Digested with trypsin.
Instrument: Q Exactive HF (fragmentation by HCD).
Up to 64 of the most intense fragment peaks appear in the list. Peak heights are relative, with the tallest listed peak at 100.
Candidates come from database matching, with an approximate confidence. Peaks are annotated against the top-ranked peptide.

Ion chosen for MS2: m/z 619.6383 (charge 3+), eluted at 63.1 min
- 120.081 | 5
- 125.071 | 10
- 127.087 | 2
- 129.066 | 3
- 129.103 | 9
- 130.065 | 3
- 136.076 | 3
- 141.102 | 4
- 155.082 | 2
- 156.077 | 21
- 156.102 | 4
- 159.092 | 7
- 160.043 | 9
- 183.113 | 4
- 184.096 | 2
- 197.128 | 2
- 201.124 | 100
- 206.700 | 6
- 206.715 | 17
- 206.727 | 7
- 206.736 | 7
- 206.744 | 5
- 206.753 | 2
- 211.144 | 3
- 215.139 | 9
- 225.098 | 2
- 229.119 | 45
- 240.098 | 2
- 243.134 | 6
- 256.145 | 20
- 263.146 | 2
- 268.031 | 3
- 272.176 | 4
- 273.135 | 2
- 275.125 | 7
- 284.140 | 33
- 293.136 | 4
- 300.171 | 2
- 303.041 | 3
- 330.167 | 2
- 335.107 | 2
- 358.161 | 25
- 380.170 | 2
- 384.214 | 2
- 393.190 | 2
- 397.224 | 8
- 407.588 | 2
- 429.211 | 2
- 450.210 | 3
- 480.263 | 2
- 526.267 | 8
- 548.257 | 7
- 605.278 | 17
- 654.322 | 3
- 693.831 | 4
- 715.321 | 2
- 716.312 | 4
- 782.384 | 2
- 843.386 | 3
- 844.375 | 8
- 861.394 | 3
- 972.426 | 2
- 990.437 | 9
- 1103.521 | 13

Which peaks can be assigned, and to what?
127.087 is internal-GP-CO, 155.082 is internal-GP, 156.077 is y1, 159.092 is immonium W, 201.124 is a2, 211.144 is internal-LP, 215.139 is internal-LE-CO, 225.098 is internal-SH, 229.119 is b2, 243.134 is internal-LE, 256.145 is internal-PW-CO, 272.176 is internal-WL-CO, 275.125 is y2-H2O, 284.140 is internal-PW, 293.136 is y2, 300.171 is internal-WL, 330.167 is a3, 358.161 is b3, 380.170 is y3, 393.190 is internal-PASH, 397.224 is internal-LPW, 429.211 is internal-WLE, 526.267 is internal-ELPW, 548.257 is y5, 605.278 is y6, 654.322 is internal-PWLEQ, 693.831 is y12^2, 715.321 is y7-H2O, 716.312 is y7-NH3, 782.384 is internal-PWLEQQ, 843.386 is y8-H2O, 844.375 is y8-NH3, 861.394 is y8, 972.426 is y9-H2O, 990.437 is y9, 1103.521 is y10

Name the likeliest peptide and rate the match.
1. DLELPWLEQQGPASHH: 99%